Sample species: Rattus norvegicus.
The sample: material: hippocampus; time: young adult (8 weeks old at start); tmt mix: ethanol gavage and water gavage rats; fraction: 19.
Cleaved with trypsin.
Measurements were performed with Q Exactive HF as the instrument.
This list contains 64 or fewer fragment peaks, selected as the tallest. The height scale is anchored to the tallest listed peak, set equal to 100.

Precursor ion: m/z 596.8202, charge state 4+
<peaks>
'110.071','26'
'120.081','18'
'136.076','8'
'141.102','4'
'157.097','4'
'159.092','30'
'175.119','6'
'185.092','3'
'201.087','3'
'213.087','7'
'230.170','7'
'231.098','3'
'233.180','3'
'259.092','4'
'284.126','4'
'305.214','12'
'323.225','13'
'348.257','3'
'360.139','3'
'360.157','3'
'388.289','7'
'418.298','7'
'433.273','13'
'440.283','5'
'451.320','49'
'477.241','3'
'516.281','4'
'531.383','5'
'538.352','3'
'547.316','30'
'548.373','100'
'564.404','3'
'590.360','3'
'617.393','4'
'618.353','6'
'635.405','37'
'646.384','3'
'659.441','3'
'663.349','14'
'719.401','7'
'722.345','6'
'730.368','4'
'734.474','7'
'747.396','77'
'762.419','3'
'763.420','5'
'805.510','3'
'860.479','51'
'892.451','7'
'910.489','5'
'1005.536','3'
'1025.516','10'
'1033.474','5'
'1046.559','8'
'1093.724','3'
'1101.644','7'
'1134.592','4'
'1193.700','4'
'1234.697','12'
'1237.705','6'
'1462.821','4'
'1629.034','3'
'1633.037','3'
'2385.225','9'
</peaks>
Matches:
#1 (tmtpro)-QNAEIWSSTEEAVSPK(tmtpro): 99%
Modified residues: a TMTpro tag on the N-terminus and a TMTpro tag on K16; Molecular formula: C92[13C]14H168N22[15N]4O35; Explained intensity: 65%; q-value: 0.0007; Source protein: Sorbin and SH3 domain-containing protein 2 (Sorbs2, O35413); Protein's organism: Rattus norvegicus; Observed mass: 2383.252 Da
Labelled peaks:
451.320  y1+
548.373  y2+
635.405  y3+
734.474  y4+
805.510  y5+
433.273  b1+
547.316  b2+
618.353  b3+
747.396  b4+
860.479  b5+
1046.559  b6+
617.393  y3-H2O+
730.368  b4-NH3+
590.360  a3+
719.401  a4+
157.097  int. SP-CO
185.092  int. SP
201.087  int. AE
213.087  int. TE-H2O
231.098  int. TE
259.092  int. EE
360.139  int. TEE
159.092  immonium W
305.214  cleaved tag